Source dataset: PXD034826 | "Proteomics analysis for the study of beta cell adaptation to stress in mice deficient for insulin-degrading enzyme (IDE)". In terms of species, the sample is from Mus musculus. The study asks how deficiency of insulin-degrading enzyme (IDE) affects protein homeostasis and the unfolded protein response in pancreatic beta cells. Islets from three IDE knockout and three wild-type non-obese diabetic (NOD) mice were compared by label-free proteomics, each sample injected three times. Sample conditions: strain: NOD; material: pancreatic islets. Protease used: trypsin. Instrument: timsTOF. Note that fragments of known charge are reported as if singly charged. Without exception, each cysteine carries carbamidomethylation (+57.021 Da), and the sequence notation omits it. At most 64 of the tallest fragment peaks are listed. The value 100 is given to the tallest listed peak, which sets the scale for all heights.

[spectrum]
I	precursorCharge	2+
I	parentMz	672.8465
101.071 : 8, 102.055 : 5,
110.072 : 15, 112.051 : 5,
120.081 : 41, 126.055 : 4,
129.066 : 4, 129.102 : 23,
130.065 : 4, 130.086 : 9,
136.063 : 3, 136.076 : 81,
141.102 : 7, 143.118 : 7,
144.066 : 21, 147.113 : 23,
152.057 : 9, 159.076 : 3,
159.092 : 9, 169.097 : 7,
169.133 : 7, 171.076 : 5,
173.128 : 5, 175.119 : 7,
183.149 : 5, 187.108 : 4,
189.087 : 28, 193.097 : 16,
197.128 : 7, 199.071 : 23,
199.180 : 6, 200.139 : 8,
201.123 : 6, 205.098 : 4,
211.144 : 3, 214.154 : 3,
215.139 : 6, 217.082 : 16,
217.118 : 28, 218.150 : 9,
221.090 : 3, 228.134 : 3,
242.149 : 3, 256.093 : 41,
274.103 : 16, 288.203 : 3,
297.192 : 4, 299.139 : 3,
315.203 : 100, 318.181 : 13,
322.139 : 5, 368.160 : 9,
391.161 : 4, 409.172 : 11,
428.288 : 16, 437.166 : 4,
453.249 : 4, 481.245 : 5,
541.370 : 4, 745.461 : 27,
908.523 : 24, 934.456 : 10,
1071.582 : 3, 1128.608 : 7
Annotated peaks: Imm-F (120.081) | y1-H2O (129.102) | y1-NH3 (130.086) | Imm-Y (136.076) | int. PA-CO (141.102) | y1 (147.113) | int. TG (159.076) | int. PA (169.097) | int. LP-CO (183.149) | a2 (189.087) | int. GY-CO (193.097) | b2-H2O (199.071) | y2-H2O (200.139) | y2-NH3 (201.123) | int. GF (205.098) | int. LP (211.144) | b2 (217.082) | y2 (218.150) | int. GY (221.090) | b3-H2O (256.093) | b3 (274.103) | y3-H2O (297.192) | y3 (315.203) | int. GFL (318.181) | int. TGY (322.139) | int. YGF (368.160) | a4 (409.172) | y4 (428.288) | b4 (437.166) | int. YGFL (481.245) | y5 (541.370) | y7 (745.461) | y8 (908.523) | y9 (1071.582) | y10 (1128.608)
Top hit: DTGYYGFLLPAK (prob. 0.99)
Calculated monoisotopic mass: 1343.6762 Da; Mass error: +1.7 ppm; Intensity explained: 75%; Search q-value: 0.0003; Species: Mus musculus; Observed mass: 1343.678 Da